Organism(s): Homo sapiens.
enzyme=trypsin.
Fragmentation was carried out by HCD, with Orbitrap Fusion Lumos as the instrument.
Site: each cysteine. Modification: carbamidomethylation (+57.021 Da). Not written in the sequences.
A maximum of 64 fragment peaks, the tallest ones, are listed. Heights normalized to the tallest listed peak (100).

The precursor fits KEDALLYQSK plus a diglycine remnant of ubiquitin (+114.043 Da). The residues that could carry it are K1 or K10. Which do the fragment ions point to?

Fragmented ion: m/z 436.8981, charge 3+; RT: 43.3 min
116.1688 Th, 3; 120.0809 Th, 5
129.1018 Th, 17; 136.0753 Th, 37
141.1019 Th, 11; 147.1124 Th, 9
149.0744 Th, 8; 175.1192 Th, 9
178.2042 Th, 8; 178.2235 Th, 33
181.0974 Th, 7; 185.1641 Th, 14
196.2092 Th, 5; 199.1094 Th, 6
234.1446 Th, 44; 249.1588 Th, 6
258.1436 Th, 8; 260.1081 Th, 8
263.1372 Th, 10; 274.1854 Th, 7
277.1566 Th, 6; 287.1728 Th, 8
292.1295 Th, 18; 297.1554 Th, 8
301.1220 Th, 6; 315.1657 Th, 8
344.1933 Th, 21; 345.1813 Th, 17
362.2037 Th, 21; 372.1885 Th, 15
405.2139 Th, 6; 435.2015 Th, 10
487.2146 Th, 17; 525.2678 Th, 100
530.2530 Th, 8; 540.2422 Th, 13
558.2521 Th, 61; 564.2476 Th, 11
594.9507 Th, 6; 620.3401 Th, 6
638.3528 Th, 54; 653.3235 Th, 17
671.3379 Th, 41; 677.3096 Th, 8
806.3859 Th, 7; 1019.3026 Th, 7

The peptide is K[GG]EDALLYQSK; the site is K1. The ion evidence from y4+ at 525.2678, b4+ at 558.2521 and y5+ at 638.3528 matches a modified K1 and not a modification on K10.

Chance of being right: 99%
Peaks accounted for: {"147.1124": "y1+", "234.1446": "y2+", "362.2037": "y3+", "525.2678": "y4+", "263.1372": "y4++", "638.3528": "y5+", "372.1885": "b2+", "487.2146": "b3+", "558.2521": "b4+", "671.3379": "b5+", "129.1018": "y1-H2O+", "345.1813": "y3-NH3+", "620.3401": "y5-H2O+", "540.2422": "b4-H2O+", "653.3235": "b5-H2O+", "344.1933": "a2+", "249.1588": "int. LY-CO", "277.1566": "int. LY", "292.1295": "int. YQ", "405.2139": "int. LYQ", "136.0753": "immonium Y"}